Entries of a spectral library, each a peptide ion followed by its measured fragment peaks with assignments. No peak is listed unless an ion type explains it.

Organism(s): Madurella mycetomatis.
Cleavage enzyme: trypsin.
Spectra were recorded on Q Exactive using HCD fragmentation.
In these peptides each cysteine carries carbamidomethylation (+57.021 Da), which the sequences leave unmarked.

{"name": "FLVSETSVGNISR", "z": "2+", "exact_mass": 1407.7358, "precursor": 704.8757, "mz": [169.097, 175.119, 187.107, 201.123, 217.081, 233.165, 261.160, 529.277, 546.300, 645.372, 732.403, 833.449, 962.493, 1031.503, 1049.522, 1130.581, 1148.591], "rel": [663, 1757, 615, 725, 776, 10000, 5615, 683, 3228, 1490, 3074, 4883, 2676, 1177, 8882, 1062, 5630], "ann": ["VS-H2O internal", "y1+", "VS internal", "IS internal", "SE internal", "a2+", "b2+", "y5-NH3+", "y5+", "y6+", "y7+", "y8+", "y9+", "y10-H2O+", "y10+", "b11-NH3+", "y11+"]}
Estimated confidence: 99%

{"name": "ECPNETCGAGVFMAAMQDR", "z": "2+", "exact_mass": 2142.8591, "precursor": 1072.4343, "mz": [175.119, 184.108, 212.103, 244.093, 341.146, 418.203, 442.191, 549.244, 620.280, 691.314, 713.256, 822.359, 969.426, 1068.500, 1125.516, 1196.547, 1253.580, 1413.613, 1514.651, 1643.689], "rel": [7300, 2063, 8076, 1840, 9946, 1456, 3447, 3252, 5576, 4087, 1431, 4219, 9478, 2406, 10000, 3330, 7993, 7373, 6704, 1517], "ann": ["y1+", "PN-CO internal", "PN internal", "NE internal", "PNE internal", "y3+", "PNET internal", "y4+", "y5+", "y6+", "b6-H2O+", "y7+", "y8+", "y9+", "y10+", "y11+", "y12+", "y13+", "y14+", "y15+"]}
Estimated confidence: 99%

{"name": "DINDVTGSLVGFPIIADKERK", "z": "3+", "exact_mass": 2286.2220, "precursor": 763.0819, "mz": [201.123, 229.118, 246.109, 458.188, 535.325, 560.353, 675.381, 746.413, 859.500, 1069.636, 1216.707, 1273.728], "rel": [10000, 2878, 1287, 2216, 942, 1663, 1350, 2053, 1416, 7944, 1321, 4360], "ann": ["a2+", "b2+", "TGS internal", "b4+", "y9++", "y4+", "y5+", "y6+", "y7+", "y9+", "y10+", "y11+"]}
Estimated confidence: 99%